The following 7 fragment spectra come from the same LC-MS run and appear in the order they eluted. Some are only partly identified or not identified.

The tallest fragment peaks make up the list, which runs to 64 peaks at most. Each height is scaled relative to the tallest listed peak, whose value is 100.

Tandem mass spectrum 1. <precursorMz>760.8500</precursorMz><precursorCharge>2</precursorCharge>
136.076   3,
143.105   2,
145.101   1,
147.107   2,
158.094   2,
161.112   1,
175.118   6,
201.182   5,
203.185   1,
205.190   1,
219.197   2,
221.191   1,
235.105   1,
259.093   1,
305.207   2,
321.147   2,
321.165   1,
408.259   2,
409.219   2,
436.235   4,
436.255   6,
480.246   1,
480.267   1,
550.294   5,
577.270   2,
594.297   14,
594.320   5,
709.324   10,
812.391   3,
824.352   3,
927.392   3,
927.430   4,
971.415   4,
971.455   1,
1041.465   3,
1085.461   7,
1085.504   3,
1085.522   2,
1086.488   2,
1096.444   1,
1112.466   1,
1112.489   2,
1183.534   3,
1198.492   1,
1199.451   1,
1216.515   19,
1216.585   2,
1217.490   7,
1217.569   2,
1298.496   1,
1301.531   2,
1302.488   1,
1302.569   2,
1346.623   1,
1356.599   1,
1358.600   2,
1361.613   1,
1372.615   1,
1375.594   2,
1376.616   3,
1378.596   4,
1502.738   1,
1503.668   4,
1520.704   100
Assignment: [iTRAQ8plex]-MNFDDNAAYR
ID confidence: 99%
Measured neutral mass: 1519.685 Da
Peaks accounted for: 136.076 imm. Y, 158.094 y1-NH3, 175.118 y1, 408.259 a1, 409.219 y3, 436.255 b1, 550.294 b2, 577.270 y5-NH3, 594.297 y5, 709.324 y6, 812.391 b4, 824.352 y7, 971.415 y8, 1041.465 b6, 1085.461 y9, 1112.489 b7, 1183.534 b8, 1520.704 parent

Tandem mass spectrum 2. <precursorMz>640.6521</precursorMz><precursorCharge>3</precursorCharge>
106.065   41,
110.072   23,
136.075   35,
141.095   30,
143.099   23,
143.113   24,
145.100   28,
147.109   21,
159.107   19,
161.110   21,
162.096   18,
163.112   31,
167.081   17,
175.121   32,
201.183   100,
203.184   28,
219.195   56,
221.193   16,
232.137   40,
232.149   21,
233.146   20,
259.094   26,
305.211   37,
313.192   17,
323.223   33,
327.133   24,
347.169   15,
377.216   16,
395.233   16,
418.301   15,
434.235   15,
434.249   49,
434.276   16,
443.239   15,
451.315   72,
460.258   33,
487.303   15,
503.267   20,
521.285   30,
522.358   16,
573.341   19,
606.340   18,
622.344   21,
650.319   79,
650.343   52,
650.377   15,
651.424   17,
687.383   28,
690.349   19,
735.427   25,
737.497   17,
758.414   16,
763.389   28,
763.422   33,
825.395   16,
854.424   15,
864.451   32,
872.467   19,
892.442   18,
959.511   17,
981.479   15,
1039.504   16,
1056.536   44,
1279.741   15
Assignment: [iTRAQ8plex]-ESELTPSNANILDGR
ID confidence: 99%
Measured neutral mass: 1918.934 Da
Peaks accounted for: 175.121 y1, 232.137 y2, 305.211 intact tag, 347.169 y3, 434.249 b1, 460.258 y4, 503.267 b2-H2O, 521.285 b2, 573.341 y5, 622.344 a3, 650.319 b3, 687.383 y6, 758.414 y7, 763.422 b4, 864.451 b5, 872.467 y8, 1039.504 y10-NH3, 1056.536 y10

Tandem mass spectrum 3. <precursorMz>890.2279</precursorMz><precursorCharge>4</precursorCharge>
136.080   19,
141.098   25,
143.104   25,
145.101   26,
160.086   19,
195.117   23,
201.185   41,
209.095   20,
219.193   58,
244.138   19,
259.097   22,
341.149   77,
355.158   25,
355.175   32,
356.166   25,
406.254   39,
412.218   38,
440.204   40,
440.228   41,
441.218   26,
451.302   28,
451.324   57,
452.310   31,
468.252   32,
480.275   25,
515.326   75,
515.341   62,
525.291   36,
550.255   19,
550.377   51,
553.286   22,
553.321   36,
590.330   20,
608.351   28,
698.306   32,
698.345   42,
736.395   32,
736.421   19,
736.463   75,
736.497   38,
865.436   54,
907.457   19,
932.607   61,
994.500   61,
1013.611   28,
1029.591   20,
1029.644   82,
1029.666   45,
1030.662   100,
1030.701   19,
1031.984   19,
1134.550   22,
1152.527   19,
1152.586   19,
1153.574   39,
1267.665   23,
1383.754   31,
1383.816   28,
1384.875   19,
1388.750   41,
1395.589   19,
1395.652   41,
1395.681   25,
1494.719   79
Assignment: [iTRAQ8plex]-TTTQEESANEVQPENVLPEQPPVSVVK[iTRAQ8plex]
ID confidence: 99%
Measured neutral mass: 3556.882 Da
Peaks accounted for: 406.254 b1, 451.324 y1, 515.341 y7++, 550.377 y2, 608.351 b3, 736.421 b4, 736.497 y4, 932.607 y6, 994.500 b6, 1029.666 y7, 1134.550 b8-H2O, 1152.586 b8, 1383.816 y10, 1395.652 b10, 1494.719 b11

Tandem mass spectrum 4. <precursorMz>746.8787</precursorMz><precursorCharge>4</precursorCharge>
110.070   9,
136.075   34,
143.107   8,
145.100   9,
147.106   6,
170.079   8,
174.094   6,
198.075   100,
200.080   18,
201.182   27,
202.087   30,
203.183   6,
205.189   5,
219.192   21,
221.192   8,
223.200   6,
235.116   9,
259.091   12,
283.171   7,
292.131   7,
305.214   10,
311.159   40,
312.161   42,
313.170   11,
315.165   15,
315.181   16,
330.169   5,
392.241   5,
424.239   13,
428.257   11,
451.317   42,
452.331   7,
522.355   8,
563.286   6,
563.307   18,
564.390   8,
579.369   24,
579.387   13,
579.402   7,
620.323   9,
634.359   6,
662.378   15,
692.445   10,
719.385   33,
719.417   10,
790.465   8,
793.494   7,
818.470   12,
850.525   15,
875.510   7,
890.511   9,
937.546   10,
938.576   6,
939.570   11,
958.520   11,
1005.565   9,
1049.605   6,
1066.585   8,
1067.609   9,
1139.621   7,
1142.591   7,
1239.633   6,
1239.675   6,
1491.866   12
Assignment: [iTRAQ8plex]-SGGGVGVGTYLSGFAMPHDGPGDLK[iTRAQ8plex]
ID confidence: 90%
Measured neutral mass: 2983.486 Da
Peaks accounted for: 110.070 imm. H, 136.075 imm. Y, 292.131 internal-SGF, 305.214 intact tag, 315.165 internal-GVGT, 392.241 b1, 451.317 y1, 563.286 y8-NH3++, 563.307 b4, 620.323 y9++, 662.378 b5, 719.417 y4-NH3, 818.470 b7, 890.511 y6, 958.520 b9-H2O, 1005.565 y7, 1139.621 b10, 1142.591 y8, 1239.675 y9

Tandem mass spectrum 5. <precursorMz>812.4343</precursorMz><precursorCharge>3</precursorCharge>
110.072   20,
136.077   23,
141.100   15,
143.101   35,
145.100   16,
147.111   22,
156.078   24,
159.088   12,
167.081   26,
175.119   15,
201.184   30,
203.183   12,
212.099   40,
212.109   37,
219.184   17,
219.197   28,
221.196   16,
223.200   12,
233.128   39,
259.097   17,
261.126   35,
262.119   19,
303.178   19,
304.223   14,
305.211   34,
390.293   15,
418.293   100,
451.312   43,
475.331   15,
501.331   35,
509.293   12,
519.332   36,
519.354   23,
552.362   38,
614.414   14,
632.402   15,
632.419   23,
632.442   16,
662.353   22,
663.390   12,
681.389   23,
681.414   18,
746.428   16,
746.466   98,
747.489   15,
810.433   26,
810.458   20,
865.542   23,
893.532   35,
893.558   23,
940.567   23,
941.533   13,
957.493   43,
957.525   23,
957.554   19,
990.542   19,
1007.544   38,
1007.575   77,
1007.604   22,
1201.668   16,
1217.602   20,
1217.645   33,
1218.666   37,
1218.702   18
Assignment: [iTRAQ8plex]-ITLNFNPNPYFEETK[iTRAQ8plex]
ID confidence: 99%
Measured neutral mass: 2434.281 Da
Peaks accounted for: 136.077 imm. Y, 262.119 internal-NF, 305.211 intact tag, 390.293 a1, 418.293 b1, 451.312 y1, 501.331 b2-H2O, 519.354 b2, 552.362 y2, 614.414 b3-H2O, 632.419 b3, 663.390 y3-H2O, 681.414 y3, 746.466 b4, 810.458 y4, 865.542 a5, 893.532 b5, 957.525 y5, 990.542 b6-NH3, 1007.575 b6, 1201.668 b8-NH3, 1217.645 y7, 1218.666 b8

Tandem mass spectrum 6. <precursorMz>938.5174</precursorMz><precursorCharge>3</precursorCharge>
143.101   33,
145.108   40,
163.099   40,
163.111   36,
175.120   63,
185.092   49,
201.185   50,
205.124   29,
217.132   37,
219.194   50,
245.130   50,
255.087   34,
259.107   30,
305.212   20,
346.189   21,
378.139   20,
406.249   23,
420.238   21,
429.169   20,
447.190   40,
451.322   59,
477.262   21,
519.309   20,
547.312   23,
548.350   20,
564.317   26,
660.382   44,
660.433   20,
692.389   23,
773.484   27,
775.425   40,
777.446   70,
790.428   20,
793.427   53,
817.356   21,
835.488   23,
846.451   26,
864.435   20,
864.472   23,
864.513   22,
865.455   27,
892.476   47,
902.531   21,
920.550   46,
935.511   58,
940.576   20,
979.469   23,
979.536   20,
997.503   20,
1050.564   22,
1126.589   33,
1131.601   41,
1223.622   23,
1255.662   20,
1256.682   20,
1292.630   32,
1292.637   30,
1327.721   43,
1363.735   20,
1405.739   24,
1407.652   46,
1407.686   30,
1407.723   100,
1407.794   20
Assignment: [iTRAQ8plex]-AGNLIEDNITVSTFNPPFQK[iTRAQ8plex]
ID confidence: 90%
Measured neutral mass: 2812.530 Da
Peaks accounted for: 305.212 intact tag, 451.322 y1, 547.312 b3, 773.484 b5, 902.531 b6, 920.550 y5, 1131.601 b8, 1327.721 b10-H2O

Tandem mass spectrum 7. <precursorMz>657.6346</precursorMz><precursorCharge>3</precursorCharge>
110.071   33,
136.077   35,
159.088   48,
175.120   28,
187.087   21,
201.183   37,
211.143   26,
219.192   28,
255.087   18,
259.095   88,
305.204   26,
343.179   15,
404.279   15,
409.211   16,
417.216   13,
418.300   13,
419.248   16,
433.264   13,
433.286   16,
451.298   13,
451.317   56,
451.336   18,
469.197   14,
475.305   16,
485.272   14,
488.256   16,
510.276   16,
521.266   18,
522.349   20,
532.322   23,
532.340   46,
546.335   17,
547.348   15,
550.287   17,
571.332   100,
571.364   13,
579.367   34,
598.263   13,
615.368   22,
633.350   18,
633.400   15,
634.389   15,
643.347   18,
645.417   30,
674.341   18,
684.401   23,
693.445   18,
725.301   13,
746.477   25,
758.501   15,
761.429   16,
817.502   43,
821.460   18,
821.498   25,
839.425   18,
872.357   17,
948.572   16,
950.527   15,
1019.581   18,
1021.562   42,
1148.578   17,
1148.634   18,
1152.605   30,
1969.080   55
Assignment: [Acetyl]-MEHADVFLGLHDFLER
ID confidence: 60%
Measured neutral mass: 1969.882 Da
Peaks accounted for: 110.071 imm. H, 175.120 y1, 725.301 b6, 872.357 b7

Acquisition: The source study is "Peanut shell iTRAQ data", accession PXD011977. Species sampled: Arachis hypogaea. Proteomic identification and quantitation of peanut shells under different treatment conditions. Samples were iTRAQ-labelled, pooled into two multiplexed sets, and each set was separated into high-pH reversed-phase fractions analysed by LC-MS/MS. Sample conditions: run type: fraction series; material: shell; extract: high-pH reversed-phase peptide fraction; itraq channels: mixed treatment conditions. Peptides were produced with trypsin as the protease. Tandem mass spectra were obtained on TripleTOF 5600.